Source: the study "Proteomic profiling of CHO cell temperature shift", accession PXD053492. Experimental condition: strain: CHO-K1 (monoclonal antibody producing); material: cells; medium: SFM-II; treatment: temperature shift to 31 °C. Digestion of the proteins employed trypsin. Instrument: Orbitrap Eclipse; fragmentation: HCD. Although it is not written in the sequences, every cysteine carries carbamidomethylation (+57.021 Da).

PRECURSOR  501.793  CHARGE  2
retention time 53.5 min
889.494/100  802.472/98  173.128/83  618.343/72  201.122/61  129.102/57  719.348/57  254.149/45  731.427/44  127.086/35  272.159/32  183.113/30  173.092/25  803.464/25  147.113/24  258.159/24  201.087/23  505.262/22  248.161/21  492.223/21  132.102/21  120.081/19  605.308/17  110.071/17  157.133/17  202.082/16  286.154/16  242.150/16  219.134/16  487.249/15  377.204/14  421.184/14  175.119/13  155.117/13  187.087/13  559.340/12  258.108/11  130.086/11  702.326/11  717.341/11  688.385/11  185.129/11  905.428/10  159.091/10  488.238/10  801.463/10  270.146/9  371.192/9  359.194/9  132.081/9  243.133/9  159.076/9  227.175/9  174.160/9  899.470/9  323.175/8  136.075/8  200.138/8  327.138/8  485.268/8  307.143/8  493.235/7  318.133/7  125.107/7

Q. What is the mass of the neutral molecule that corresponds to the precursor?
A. The calculation (m/z − 1.00728) × 2 returns 1001.571 Da.

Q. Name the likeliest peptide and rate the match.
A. LSALLQETK
Confidence in the match: 99%

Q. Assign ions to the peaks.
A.
129.102: y1-H2O+
130.086: y1-NH3+
147.113: y1+
157.133: int(AL-CO)
159.076: int(SA)
173.128: a2+
183.113: b2-H2O+
185.129: int(AL)
201.122: b2+
227.175: int(LL)
242.150: int(LQ)
248.161: y2+
254.149: b3-H2O+
258.108: int(QE)
272.159: b3+
359.194: y3-H2O+
371.192: int(LQE)
377.204: y3+
487.249: y4-H2O+
488.238: y4-NH3+
505.262: y4+
618.343: y5+
731.427: y6+
802.472: y7+
889.494: y8+
Probably co-isolated: VWNLANCK, 2+, precursor 502.75. Ions: b2+ 286.154, y2+ 307.143, y3+ 421.184, y4+ 492.223, y5+ 605.308, y6+ 719.348, y7+ 905.428